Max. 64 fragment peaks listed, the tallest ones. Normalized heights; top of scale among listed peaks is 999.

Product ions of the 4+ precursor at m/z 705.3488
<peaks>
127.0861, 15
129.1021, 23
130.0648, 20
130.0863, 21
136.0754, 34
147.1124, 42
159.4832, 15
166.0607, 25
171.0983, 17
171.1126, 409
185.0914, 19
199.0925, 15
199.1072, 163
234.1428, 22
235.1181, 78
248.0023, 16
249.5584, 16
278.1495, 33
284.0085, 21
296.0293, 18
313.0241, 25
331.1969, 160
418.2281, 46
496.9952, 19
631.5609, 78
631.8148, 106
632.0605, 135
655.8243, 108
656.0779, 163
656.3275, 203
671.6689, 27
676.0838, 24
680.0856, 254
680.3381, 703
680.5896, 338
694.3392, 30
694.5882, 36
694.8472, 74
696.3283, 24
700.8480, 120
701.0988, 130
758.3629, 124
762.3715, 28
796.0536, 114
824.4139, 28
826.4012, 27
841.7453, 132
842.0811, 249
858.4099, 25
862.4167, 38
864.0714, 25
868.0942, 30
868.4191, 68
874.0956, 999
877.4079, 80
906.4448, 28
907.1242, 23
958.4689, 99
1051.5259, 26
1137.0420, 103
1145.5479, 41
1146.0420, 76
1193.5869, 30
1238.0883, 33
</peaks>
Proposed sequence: TPPHLLYSDRDRTFLEGDWTSPSK (high, 90%)
Formula: C126H188N34O40; Precursor mass error: -2.2 ppm; Explained intensity: 85%; Backbone bonds with an ion: 11 of 23; From protein: Putative RNA-binding protein 15B (RBM15B, Q8NDT2); Residues: 532-555; Order not fixed by the main ion series: L6-D11, R12-E16, G17-T20
Peaks accounted for: 147.1124 (y1); 234.1428 (y2); 331.1969 (y3); 418.2281 (y4); 877.4079 (y8); 762.3715 (y13++); 1137.0420 (y19++); 758.3629 (y19+++); 1193.5869 (y20++); 796.0536 (y20+++); 841.7453 (y21+++); 631.5609 (y21++++); 874.0956 (y22+++); 655.8243 (y22++++); 906.4448 (y23+++); 680.0856 (y23++++); 199.1072 (b2); 862.4167 (b22+++); 129.1021 (y1-H2O); 130.0863 (y1-NH3); 278.1495 (b3-H2O); 171.1126 (a2); 700.8480 (prec-H2O++++); 701.0988 (prec-NH3++++); 185.0914 (internal SP); 235.1181 (internal PH); 136.0754 (immonium Y); 631.8148 (y21++++ M+1); 632.0605 (y21++++ M+2); 656.0779 (y22++++ M+1); 656.3275 (y22++++ M+2); 680.3381 (y23++++ M+1); 680.5896 (y23++++ M+2); 842.0811 (y21+++ M+1)

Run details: The specimen is from Homo sapiens. Cleaved with trypsin. The technique used to fragment the peptides was HCD.